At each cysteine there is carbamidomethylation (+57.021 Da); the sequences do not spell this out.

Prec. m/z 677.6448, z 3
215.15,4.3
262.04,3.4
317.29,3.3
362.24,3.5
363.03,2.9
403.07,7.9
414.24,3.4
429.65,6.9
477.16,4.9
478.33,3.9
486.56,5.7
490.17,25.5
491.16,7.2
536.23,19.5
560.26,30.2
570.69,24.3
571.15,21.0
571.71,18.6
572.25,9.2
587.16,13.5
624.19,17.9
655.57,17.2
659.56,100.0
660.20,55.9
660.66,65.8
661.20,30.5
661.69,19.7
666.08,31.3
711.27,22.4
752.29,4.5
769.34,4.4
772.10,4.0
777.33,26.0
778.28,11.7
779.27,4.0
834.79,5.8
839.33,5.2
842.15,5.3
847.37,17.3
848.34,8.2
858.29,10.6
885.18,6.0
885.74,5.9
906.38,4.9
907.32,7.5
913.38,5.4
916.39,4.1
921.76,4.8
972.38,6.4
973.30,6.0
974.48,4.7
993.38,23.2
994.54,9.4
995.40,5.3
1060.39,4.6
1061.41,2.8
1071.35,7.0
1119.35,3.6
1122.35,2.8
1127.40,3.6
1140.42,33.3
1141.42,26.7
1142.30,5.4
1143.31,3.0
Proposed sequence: DGGDKPPSSAFNFSFNTSR
Chance of being right: 99%
Elemental formula: C88H127N25O31
Calculated monoisotopic mass: 2029.9130 Da
Matched intensity: 12%
Bond coverage: 7 of 18
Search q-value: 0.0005
Protein match: Nucleoporin NUP60 (NUP60, P39705)
Position in protein: 387-405
Taxon: Saccharomyces cerevisiae
Explained peaks:
215.15,4.3 ?
262.04,3.4 y2
317.29,3.3 ?
362.24,3.5 ?
363.03,2.9 ?
403.07,7.9 ?
414.24,3.4 ?
429.65,6.9 y7(2+)
477.16,4.9 y4
478.33,3.9 ?
486.56,5.7 ?
490.17,25.5 ?
491.16,7.2 ?
536.23,19.5 ?
560.26,30.2 y9(2+)
570.69,24.3 ?
571.15,21.0 ?
571.71,18.6 ?
572.25,9.2 ?
587.16,13.5 ?
624.19,17.9 y5
655.57,17.2 ?
659.56,100.0 ?
660.20,55.9 ?
660.66,65.8 ?
661.20,30.5 ?
661.69,19.7 ?
666.08,31.3 ?
711.27,22.4 y6
752.29,4.5 ?
769.34,4.4 ?
772.10,4.0 ?
777.33,26.0 ?
778.28,11.7 ?
779.27,4.0 ?
834.79,5.8 ?
839.33,5.2 ?
842.15,5.3 ?
847.37,17.3 ?
848.34,8.2 ?
858.29,10.6 y7
885.18,6.0 ?
885.74,5.9 ?
906.38,4.9 ?
907.32,7.5 ?
913.38,5.4 ?
916.39,4.1 ?
921.76,4.8 ?
972.38,6.4 y8
973.30,6.0 ?
974.48,4.7 ?
993.38,23.2 ?
994.54,9.4 ?
995.40,5.3 ?
1060.39,4.6 ?
1061.41,2.8 ?
1071.35,7.0 ?
1119.35,3.6 y9
1122.35,2.8 ?
1127.40,3.6 ?
1140.42,33.3 ?
1141.42,26.7 ?
1142.30,5.4 ?
1143.31,3.0 ?

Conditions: The origin of the sample is Saccharomyces cerevisiae. Protein digestion was performed with trypsin. Acquisition instrument: Orbitrap Eclipse. Fragment tolerance: 0.5 m/z.